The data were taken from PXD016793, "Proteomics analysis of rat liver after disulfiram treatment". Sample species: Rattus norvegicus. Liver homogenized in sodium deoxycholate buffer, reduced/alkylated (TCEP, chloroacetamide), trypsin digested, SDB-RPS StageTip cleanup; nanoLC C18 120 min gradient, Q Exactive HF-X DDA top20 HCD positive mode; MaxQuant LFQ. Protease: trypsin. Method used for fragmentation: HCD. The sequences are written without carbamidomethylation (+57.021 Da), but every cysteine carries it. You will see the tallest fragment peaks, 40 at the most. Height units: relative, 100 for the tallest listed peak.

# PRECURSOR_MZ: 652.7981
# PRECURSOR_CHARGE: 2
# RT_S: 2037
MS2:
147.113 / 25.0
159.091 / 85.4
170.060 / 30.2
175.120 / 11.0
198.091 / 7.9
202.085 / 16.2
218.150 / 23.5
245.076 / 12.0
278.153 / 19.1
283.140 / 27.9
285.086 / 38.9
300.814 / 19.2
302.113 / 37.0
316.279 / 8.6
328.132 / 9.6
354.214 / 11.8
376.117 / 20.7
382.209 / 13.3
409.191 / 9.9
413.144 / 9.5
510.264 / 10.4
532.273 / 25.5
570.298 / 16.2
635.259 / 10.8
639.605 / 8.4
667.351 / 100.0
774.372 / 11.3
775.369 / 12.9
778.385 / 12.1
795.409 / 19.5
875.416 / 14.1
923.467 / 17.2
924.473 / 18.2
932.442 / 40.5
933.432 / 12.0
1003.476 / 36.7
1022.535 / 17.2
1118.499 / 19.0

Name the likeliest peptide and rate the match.
1. WDAGTNQGQEAK 99%

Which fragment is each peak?
imm W = 159.091; y9 = 932.442; b2 = 302.113; y10 = 1003.476; y5 = 532.273; y1 = 147.113; y2 = 218.150; y11 = 1118.499; y8 = 875.416; y7 = 774.372

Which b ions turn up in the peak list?
b2.

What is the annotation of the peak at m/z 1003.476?
m/z 1003.476 = y10; the last 10 residues (AGTNQGQEAK), charge 1+.

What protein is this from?
WASH complex subunit 2 (Washc2, Q80X08), residues 637 to 648; it is shared, with other genes numbering 2.